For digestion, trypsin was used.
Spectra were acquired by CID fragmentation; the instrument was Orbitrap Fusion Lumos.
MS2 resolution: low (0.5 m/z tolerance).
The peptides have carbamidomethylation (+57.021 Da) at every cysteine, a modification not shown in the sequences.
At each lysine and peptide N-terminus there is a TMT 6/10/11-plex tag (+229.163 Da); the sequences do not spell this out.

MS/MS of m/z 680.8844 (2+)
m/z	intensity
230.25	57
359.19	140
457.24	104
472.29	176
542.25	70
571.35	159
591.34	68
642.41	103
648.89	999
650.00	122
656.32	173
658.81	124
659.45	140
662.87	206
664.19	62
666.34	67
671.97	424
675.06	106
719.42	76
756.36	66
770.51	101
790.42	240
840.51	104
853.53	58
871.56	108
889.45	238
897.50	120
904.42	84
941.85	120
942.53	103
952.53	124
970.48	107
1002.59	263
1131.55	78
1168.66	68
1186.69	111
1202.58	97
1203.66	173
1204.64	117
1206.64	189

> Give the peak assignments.
* 591.34 = y5
* 719.42 = y6 +Q
* 790.42 = y7 +A
* 889.45 = y8 +V
* 1002.59 = y9 +L
* 359.19 = b1 +E
* 472.29 = b2 +L
* 571.35 = b3 +V
* 642.41 = b4 +A
* 770.51 = b5 +Q
* 871.56 = b6 +T
* 970.48 = b7 +V
* 1186.69 = b9 +SE
* 853.53 = b6-18
* 952.53 = b7-18
* 1168.66 = b9-18
* 942.53 = a7
* 671.97 = prec-18^2+

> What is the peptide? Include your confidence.
ELVAQTVSER, 99%

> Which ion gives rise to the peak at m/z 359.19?
What appears at m/z 359.19 is b1, namely the first residue (E), charge 1+.

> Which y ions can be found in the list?
y5, y6, y7, y8 and y9.